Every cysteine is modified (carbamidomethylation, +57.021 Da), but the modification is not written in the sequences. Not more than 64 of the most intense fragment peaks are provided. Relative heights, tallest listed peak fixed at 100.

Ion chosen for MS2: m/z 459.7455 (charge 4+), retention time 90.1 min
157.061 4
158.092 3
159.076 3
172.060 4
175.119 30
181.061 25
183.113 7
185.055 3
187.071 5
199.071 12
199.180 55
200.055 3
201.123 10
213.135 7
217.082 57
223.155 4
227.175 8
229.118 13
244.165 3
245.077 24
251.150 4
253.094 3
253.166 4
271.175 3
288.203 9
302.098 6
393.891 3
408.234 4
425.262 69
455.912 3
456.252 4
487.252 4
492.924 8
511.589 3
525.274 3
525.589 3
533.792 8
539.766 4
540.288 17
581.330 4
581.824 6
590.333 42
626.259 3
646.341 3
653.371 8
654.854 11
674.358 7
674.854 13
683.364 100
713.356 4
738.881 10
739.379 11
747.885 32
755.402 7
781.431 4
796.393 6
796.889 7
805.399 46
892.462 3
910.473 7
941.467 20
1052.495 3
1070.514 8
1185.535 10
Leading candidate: IIDEGELREQLDHIR (65%); LIDEGELREQLDHIR (35%)
Leucine and isoleucine cannot be told apart here.
Neutral mass: 1834.953 Da
Peak identities for the leading candidate:
157.061 4 ?
158.092 3 y1-NH3
159.076 3 int. EG-CO
172.060 4 ?
175.119 30 y1
181.061 25 ?
183.113 7 ?
185.055 3 ?
187.071 5 int. EG
199.071 12 ?
199.180 55 a2
200.055 3 ?
201.123 10 int. ID-CO
213.135 7 y3++
217.082 57 int. DE-CO
223.155 4 int. HI-CO
227.175 8 b2
229.118 13 int. ID
244.165 3 ?
245.077 24 int. DE
251.150 4 int. HI
253.094 3 int. DH
253.166 4 ?
271.175 3 y2-NH3
288.203 9 y2
302.098 6 int. DEG
393.891 3 y9+++
408.234 4 y3-NH3
425.262 69 y3
455.912 3 y11+++
456.252 4 ?
487.252 4 ?
492.924 8 ?
511.589 3 ?
525.274 3 y8-NH3++
525.589 3 ?
533.792 8 y8++
539.766 4 ?
540.288 17 y4
581.330 4 y9-H2O++
581.824 6 y9-NH3++
590.333 42 y9++
626.259 3 ?
646.341 3 y10-NH3++
653.371 8 y5
654.854 11 y10++
674.358 7 y11-H2O++
674.854 13 y11-NH3++
683.364 100 y11++
713.356 4 ?
738.881 10 y12-H2O++
739.379 11 y12-NH3++
747.885 32 y12++
755.402 7 ?
781.431 4 y6
796.393 6 y13-H2O++
796.889 7 y13-NH3++
805.399 46 y13++
892.462 3 y7-H2O
910.473 7 y7
941.467 20 ?
1052.495 3 ?
1070.514 8 ?
1185.535 10 ?

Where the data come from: Organisms in this study: Alteromonas macleodii and Ruegeria pomeroyi DSS-3. Protein extracts, tryptic digest; trap and C18 Reprosil-Gold nanoLC column, 190 min formic acid/acetonitrile gradient; Orbitrap Fusion, orbitrap MS1 at 240000 resolution, data-dependent ion-trap MS/MS, label-free. Sample details: strain: DSS-3; material: cells; medium: glucose + acetate. Digest: trypsin. Instrument | Orbitrap Fusion.